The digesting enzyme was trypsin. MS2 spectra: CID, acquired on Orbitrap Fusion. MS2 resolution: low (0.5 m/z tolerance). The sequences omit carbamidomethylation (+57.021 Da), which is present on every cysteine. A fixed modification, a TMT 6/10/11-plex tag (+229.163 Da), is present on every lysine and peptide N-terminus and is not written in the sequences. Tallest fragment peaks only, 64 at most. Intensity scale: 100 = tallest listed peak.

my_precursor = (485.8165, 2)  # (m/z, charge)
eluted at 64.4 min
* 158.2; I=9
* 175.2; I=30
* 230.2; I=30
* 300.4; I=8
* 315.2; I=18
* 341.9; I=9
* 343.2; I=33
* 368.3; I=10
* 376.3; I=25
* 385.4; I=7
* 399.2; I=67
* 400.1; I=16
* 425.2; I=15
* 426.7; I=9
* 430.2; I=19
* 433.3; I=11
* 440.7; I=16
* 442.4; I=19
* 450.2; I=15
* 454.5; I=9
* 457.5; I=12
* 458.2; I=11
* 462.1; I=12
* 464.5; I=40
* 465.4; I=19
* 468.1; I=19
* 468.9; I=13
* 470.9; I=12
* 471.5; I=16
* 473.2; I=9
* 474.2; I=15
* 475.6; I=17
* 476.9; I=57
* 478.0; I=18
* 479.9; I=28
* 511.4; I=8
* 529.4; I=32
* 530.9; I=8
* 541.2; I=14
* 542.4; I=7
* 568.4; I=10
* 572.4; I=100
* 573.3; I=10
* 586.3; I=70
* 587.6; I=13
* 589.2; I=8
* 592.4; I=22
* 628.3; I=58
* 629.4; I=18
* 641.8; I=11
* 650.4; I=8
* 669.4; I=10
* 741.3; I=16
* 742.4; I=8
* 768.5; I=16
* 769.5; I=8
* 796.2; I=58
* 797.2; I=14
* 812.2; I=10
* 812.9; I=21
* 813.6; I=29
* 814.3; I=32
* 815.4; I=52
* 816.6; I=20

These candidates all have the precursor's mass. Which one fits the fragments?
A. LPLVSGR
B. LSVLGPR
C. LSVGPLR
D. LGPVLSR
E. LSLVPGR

Answer: C, LSVGPLR. Count the b and y ions that match: 6 for A, 8 for B, 10 for C, 6 for D and 6 for E.

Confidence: fairly high, 85%
Next best: ISVGPIR: very low, 10%
Interpreted peaks, assuming the first:
* 586.3 = b4
* 628.3 = y6
* 476.9 = prec-H2O++
* 343.2 = b1
* 529.4 = b3
* 175.2 = y1
* 442.4 = y4
* 430.2 = b2
* 629.4 = y6 13C
* 315.2 = a1
* 425.2 = y4-NH3
* 541.2 = y5
* 568.4 = b4-H2O
* 511.4 = b3-H2O
* 385.4 = y3